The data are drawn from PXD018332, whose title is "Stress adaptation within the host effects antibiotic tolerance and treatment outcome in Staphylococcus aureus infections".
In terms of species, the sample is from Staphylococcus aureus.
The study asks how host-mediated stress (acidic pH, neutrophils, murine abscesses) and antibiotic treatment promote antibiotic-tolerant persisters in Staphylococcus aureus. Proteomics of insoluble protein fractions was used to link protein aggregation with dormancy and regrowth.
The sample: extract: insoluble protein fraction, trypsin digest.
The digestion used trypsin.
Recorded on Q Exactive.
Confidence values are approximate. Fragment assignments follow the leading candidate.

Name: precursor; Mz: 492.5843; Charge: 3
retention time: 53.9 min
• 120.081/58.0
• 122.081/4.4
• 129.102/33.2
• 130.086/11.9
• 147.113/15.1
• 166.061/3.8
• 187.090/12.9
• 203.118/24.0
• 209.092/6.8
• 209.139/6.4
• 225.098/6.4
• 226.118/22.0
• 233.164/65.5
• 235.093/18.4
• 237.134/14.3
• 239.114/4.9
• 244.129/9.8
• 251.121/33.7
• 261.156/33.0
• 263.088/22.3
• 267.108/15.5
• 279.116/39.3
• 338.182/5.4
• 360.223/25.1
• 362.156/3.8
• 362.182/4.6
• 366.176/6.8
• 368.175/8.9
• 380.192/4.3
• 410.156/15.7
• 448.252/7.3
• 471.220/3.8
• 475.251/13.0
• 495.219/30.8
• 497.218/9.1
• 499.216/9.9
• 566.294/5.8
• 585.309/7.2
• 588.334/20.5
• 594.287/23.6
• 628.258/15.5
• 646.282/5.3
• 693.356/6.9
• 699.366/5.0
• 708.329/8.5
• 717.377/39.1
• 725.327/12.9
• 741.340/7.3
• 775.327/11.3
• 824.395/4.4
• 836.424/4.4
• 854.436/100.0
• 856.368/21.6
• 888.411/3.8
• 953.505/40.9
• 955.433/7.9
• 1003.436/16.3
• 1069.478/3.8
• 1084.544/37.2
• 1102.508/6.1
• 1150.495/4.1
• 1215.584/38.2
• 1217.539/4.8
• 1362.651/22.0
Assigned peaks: 120.081: immonium F, 129.102: y1-18, 130.086: y1-17, 147.113: y1, 209.139: internal VH-28, 233.164: a2, 235.093: internal MM-28, 237.134: internal VH, 239.114: internal HE-28, 244.129: y2-17, 251.121: internal FM-28, 261.156: b2, 263.088: internal MM, 267.108: internal HE, 279.116: internal FM, 360.223: y3, 362.156: internal MMV, 362.182: internal HEL-18, 366.176: internal VHE, 368.175: internal MVH, 380.192: internal HEL, 410.156: internal FMM, 475.251: y4, 495.219: internal HELD, 497.218: internal MVHE, 499.216: internal MMVH, 588.334: y5, 699.366: y6-18, 717.377: y6, 836.424: y7-18, 854.436: y7, 888.411: b7, 953.505: y8, 1084.544: y9, 1215.584: b10, 1362.651: y11
Hits:
  IFMMVHELDVNK, probability 99%
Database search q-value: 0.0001
Observed mass: 1474.731 Da
Order not shown by the fragments: none